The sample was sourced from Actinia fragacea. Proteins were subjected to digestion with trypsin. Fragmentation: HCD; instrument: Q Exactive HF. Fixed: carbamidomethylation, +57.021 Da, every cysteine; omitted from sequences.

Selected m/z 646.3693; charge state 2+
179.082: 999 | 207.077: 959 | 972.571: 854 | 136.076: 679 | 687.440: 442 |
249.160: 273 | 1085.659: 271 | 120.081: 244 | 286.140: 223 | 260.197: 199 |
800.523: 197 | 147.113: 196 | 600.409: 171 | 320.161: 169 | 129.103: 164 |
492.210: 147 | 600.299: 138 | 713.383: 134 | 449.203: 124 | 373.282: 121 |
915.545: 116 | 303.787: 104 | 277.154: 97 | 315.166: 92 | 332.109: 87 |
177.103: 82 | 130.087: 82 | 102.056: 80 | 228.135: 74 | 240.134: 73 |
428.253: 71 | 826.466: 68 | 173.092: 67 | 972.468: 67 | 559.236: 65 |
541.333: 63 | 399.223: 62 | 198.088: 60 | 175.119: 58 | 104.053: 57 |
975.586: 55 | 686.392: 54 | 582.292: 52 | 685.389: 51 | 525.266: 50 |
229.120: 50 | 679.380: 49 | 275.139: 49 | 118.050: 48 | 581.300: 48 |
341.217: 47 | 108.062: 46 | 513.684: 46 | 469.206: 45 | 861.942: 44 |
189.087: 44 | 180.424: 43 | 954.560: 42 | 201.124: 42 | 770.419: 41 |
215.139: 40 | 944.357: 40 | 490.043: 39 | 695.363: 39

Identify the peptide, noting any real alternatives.
(+43.01)-YLGDLSGGLILK 0.85; or something unlisted 0.15

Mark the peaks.
147.11,y1
260.20,y2
373.28,y3
600.41,y6
687.44,y7
800.52,y8
915.55,y9
972.57,y10
1085.66,y11
207.08,b1
320.16,b2
492.21,b4
129.10,y1-H2O
130.09,y1-NH3
954.56,y10-H2O
179.08,a1
201.12,int. LS
228.14,int. GGL
229.12,int. DL
286.14,int. LGD
315.17,int. LSGG
341.22,int. GGLI
399.22,int. LGDL
136.08,immonium Y